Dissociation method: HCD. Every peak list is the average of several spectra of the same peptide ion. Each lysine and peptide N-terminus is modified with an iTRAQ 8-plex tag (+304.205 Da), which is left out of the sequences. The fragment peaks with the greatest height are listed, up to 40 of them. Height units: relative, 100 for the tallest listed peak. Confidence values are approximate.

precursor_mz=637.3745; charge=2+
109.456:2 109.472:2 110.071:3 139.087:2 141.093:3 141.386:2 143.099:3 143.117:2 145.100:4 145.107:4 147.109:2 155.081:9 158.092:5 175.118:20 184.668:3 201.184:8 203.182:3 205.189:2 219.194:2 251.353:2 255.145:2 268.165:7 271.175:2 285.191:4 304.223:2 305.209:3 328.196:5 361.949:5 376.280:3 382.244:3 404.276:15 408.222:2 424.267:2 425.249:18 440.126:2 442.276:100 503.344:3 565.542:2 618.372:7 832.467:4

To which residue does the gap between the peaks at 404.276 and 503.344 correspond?
The separation is 99.068, consistent with valine (V) at residue mass 99.068.

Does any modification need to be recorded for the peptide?
The answer is no.

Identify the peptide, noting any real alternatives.
VVDVDPGLR, probability 99%

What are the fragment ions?
175.12: y1, 442.28: y4, 404.28: b1, 503.34: b2, 618.37: b3, 832.47: b5, 158.09: y1-NH3, 271.18: y2-NH3, 328.20: y3-NH3, 424.27: y4-H2O, 425.25: y4-NH3, 376.28: a1, 155.08: int. PG, 268.17: int. PGL, 305.21: tag ion

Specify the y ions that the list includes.
y1 and y4.